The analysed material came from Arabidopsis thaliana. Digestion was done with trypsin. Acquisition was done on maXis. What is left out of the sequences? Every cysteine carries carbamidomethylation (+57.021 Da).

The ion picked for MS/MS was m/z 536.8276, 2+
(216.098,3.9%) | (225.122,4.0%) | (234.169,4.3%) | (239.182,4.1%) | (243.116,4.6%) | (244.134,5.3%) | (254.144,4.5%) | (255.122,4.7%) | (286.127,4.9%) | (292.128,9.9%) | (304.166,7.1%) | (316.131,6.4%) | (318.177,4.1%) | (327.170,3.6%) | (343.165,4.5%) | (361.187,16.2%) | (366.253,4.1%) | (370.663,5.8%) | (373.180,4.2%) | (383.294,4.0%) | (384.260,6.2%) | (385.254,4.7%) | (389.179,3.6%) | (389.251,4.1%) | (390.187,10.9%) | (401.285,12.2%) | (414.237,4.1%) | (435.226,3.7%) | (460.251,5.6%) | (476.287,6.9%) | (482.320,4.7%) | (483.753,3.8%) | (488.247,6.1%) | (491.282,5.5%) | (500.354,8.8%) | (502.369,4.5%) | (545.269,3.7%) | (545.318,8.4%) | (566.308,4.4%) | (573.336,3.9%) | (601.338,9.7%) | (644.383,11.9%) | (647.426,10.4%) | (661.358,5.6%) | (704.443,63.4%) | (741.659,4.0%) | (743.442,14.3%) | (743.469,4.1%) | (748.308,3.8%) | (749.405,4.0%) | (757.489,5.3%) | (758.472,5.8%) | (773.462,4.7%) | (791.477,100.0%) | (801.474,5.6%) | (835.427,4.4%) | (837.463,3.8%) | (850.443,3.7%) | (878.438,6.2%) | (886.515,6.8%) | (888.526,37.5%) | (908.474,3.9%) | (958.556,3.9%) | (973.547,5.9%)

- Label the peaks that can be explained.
  401.285: y3 +LLR | 500.354: y4 +V | 647.426: y5 +F | 704.443: y6 +G | 791.477: y7 +S | 888.526: y8 +P | 384.260: y3-NH3 | 773.462: y7-H2O | 292.128: SGF internal | 304.166: GFV internal | 389.179: PSGF internal | 488.247: PSGFV internal

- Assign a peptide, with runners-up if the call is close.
  LAPSGFVLLR
How sure: 99%